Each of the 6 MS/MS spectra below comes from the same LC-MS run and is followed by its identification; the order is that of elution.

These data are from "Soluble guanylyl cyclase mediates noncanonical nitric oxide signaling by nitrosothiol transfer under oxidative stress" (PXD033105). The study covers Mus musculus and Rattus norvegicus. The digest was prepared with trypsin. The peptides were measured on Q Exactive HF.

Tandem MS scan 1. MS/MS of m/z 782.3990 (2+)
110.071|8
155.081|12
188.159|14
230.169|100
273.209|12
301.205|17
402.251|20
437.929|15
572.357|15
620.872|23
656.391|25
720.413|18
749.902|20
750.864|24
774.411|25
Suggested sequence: [TMT6plex]-ATVASDQIEMNR 90%
Peak assignments: 230.169 [tag ion] | 273.209 [a1] | 301.205 [b1] | 402.251 [b2] | 572.357 [b4] | 774.411 [b6]

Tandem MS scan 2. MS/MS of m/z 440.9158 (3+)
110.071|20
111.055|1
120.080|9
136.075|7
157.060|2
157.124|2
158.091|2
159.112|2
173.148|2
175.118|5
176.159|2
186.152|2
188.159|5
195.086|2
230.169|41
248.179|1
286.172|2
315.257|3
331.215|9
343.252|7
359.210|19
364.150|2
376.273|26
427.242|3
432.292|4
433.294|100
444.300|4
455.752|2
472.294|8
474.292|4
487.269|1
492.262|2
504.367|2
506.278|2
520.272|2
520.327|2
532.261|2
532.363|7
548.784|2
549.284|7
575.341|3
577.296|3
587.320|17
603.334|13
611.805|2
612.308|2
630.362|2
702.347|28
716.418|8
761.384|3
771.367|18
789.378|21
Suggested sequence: [TMT6plex]-EIDDSVGK[TMT6plex] 99%
Peak assignments: 230.169 [tag ion] | 331.215 [a1] | 359.210 [b1] | 376.273 [y1] | 433.294 [y2] | 444.300 [a2] | 472.294 [b2] | 532.363 [y3] | 587.320 [b3] | 702.347 [b4] | 761.384 [a5] | 771.367 [b5-H2O] | 789.378 [b5]

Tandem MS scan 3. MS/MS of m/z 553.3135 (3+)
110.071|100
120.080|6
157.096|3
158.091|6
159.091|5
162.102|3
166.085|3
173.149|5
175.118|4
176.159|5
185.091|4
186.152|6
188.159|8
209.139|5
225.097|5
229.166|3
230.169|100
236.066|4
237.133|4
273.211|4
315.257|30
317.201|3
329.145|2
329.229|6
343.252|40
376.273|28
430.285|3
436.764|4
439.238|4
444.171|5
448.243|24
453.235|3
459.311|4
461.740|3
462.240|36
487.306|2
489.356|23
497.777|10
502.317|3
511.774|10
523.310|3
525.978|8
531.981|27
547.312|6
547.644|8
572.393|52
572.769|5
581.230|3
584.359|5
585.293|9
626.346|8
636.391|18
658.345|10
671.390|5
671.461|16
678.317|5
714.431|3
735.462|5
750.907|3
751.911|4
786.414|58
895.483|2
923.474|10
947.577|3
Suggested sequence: [TMT6plex]-LPSGSDHVM[Oxidation]LK[TMT6plex] 99%
Peak assignments: 110.071 [Imm-H] | 157.096 [internal-PS-CO] | 185.091 [internal-PS] | 209.139 [internal-HV-CO] | 230.169 [tag ion] | 237.133 [internal-HV] | 315.257 [a1] | 329.145 [internal-PSGS] | 343.252 [b1] | 376.273 [y1] | 436.764 [y5²⁺] | 444.171 [internal-PSGSD] | 453.235 [b7-H2O²⁺] | 462.240 [b7²⁺] | 489.356 [y2] | 511.774 [b8²⁺] | 531.981 [precursor-CH4SO³⁺] | 547.312 [precursor-H2O³⁺] | 547.644 [precursor-NH3³⁺] | 572.393 [y3-CH4SO] | 581.230 [internal-PSGSDH] | 584.359 [b4] | 585.293 [b9²⁺] | 626.346 [y10-CH4SO²⁺] | 636.391 [y3] | 658.345 [y10²⁺] | 671.390 [b5] | 671.461 [y4-CH4SO] | 735.462 [y4] | 786.414 [b6] | 895.483 [a7] | 923.474 [b7]

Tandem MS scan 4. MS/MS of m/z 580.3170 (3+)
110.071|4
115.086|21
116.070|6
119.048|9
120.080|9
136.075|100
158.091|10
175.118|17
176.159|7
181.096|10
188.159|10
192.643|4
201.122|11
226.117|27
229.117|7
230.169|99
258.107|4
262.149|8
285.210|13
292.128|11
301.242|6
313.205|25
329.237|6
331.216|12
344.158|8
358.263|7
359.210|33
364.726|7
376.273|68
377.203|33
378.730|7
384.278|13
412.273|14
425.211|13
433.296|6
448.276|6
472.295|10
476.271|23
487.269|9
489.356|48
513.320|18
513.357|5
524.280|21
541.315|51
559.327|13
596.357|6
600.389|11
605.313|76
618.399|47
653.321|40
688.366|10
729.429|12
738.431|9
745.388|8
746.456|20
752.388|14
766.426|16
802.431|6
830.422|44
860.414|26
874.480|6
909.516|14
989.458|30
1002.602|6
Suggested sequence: [TMT6plex]-M[Oxidation]VEPQYQELK[TMT6plex] 99%
Peak assignments: 136.075 [Imm-Y] | 201.122 [internal-VE-CO] | 226.117 [internal-PQ] | 229.117 [internal-VE] | 230.169 [tag ion] | 258.107 [internal-QE] | 292.128 [internal-QY] | 358.263 [y1-H2O] | 364.726 [y4-H2O²⁺] | 376.273 [y1] | 377.203 [b1] | 412.273 [b2-CH4SO] | 448.276 [a2] | 476.271 [b2] | 489.356 [y2] | 541.315 [b3-CH4SO] | 600.389 [y3-H2O] | 605.313 [b3] | 618.399 [y3] | 729.429 [y4-NH3] | 746.456 [y4] | 766.426 [b5-CH4SO] | 802.431 [a5] | 830.422 [b5] | 909.516 [y5]
Probably mixed in: [TMT6plex]-EISEGDEVEVYSR, 3+, precursor 580.95. Ions: 175.118 [y1] | 262.149 [y2] | 425.211 [y3] | 472.295 [b2] | 524.280 [y4] | 559.327 [b3] | 653.321 [y5] | 688.366 [b4] | 745.388 [b5] | 752.388 [y6] | 860.414 [b6] | 989.458 [b7]

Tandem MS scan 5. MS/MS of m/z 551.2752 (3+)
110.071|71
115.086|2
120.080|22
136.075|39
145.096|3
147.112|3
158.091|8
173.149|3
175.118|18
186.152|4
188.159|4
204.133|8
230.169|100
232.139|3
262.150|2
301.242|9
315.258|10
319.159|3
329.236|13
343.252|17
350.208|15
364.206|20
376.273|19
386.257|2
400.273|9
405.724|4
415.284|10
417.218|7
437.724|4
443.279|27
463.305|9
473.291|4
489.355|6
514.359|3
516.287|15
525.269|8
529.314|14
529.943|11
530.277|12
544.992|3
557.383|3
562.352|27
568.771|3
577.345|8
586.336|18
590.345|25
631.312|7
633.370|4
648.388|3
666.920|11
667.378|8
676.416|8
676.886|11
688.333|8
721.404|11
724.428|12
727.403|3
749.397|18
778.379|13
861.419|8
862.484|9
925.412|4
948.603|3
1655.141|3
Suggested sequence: [TMT6plex]-VNFHM[Oxidation]FDVGGQR 99%
Peak assignments: 110.071 [Imm-H] | 120.080 [Imm-F] | 158.091 [y1-NH3] | 175.118 [y1] | 230.169 [tag ion] | 301.242 [a1] | 329.236 [b1] | 364.206 [b4²⁺] | 415.284 [a2] | 417.218 [y4] | 437.724 [b5²⁺] | 443.279 [b2] | 516.287 [y5] | 529.943 [precursor-CH4SO³⁺] | 530.277 [precursor-CH4SO³⁺ 13C] | 562.352 [a3] | 568.771 [b7²⁺] | 590.345 [b3] | 631.312 [y6] | 727.403 [b4] | 778.379 [y7] | 861.419 [y8-CH4SO] | 925.412 [y8]

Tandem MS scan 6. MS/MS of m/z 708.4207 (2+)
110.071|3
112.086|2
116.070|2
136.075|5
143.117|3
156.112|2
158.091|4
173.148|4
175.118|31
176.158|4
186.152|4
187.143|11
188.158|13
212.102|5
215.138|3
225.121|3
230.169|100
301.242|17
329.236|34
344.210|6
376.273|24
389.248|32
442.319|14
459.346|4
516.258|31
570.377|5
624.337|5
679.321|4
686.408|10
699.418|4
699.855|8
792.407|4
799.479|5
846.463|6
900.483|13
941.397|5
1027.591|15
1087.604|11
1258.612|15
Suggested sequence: [TMT6plex]-VLQTQLDTLR 99%
Peak assignments: 112.086 [Imm-R-NH3] | 158.091 [y1-NH3] | 175.118 [y1] | 230.169 [tag ion] | 301.242 [a1] | 329.236 [b1] | 389.248 [y3] | 442.319 [b2] | 570.377 [b3] | 699.418 [precursor-H2O²⁺] | 799.479 [b5] | 846.463 [y7] | 1027.591 [b7] | 1087.604 [y9]
Probably mixed in: [TMT6plex]-NGDYLC[Methylthio]VK[TMT6plex], 2+, precursor 708.37. Ions: 376.273 [y1] | 516.258 [b3] | 624.337 [y3] | 679.321 [b4] | 792.407 [b5] | 900.483 [y5] | 941.397 [b6]